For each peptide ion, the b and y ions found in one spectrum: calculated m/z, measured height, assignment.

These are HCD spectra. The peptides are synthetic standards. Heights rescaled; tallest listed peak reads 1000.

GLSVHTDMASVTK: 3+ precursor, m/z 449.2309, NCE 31
<pre>
    495.240, 1000 = y9++
    588.290, 764 = y11++
    171.113, 667 = b2+
    852.413, 513 = y8+
    147.113, 443 = y1+
    248.160, 352 = y2+
    751.365, 184 = y7+
    434.261, 137 = y4+
    505.298, 134 = y5+
    989.472, 113 = y9+
    258.145, 102 = b3+
    347.229, 101 = y3+
    544.774, 90 = y10++
    636.339, 84 = y6+
    841.387, 24 = b8+
    456.716, 16 = b9++
    912.424, 16 = b9+
    426.710, 12 = y8++
    549.766, 9 = b11++
    494.272, 4 = b5+
</pre>

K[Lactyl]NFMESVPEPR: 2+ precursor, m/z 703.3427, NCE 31
<pre>
    272.172, 1000 = y2+
    498.267, 884 = y4+
    1091.519, 815 = y9+
    315.166, 669 = b2+
    944.451, 647 = y8+
    175.119, 628 = y1+
    462.235, 621 = b3+
    813.410, 605 = y7+
    684.367, 595 = y6+
    1205.562, 210 = y10+
    299.171, 164 = y5++
    546.263, 55 = y9++
    593.275, 49 = b4+
    567.760, 19 = b9++
</pre>

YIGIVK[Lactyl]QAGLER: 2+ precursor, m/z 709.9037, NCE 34
<pre>
    1142.653, 1000 = y10+
    972.547, 799 = y8+
    873.479, 587 = y7+
    334.176, 388 = b3+
    673.363, 318 = y6+
    277.155, 253 = b2+
    545.304, 195 = y5+
    175.119, 158 = y1+
    474.267, 133 = y4+
    1085.631, 101 = y9+
    447.260, 48 = b4+
    486.777, 39 = y8++
    304.162, 38 = y2+
    437.243, 32 = y7++
    1255.737, 31 = y11+
    417.246, 26 = y3+
</pre>

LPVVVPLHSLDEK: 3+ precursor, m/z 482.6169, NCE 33
<pre>
    938.494, 1000 = y8+
    469.751, 896 = y8++
    276.155, 543 = y2+
    728.357, 440 = y6+
    591.298, 420 = y5+
    147.113, 319 = y1+
    211.144, 301 = b2+
    364.682, 184 = y6++
    1037.563, 171 = y9+
    519.285, 138 = y9++
    841.441, 100 = y7+
    1136.631, 79 = y10+
    391.182, 78 = y3+
    310.213, 76 = b3+
    568.819, 69 = y10++
    618.353, 68 = y11++
    504.266, 58 = y4+
    605.402, 54 = b6+
    409.281, 40 = b4+
    421.224, 29 = y7++
    508.349, 27 = b5+
</pre>

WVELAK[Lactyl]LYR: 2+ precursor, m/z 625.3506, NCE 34
<pre>
    964.546, 1000 = y7+
    835.504, 294 = y6+
    1063.615, 286 = y8+
    722.420, 274 = y5+
    175.119, 177 = y1+
    651.382, 118 = y4+
    286.155, 117 = b2+
    451.266, 64 = y3+
    415.198, 63 = b3+
    338.182, 54 = y2+
</pre>

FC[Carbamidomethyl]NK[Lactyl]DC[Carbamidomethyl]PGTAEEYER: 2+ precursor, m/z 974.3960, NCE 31
<pre>
    1051.469, 1000 = y9+
    796.347, 149 = y6+
    467.225, 144 = y3+
    596.267, 142 = y4+
    725.310, 139 = y5+
    954.416, 133 = y8+
    175.119, 118 = y1+
    897.395, 69 = y7+
    304.162, 56 = y2+
    526.238, 15 = y9++
    526.202, 5 = b8++
    663.767, 3 = y11++
    897.323, 2 = b6+
</pre>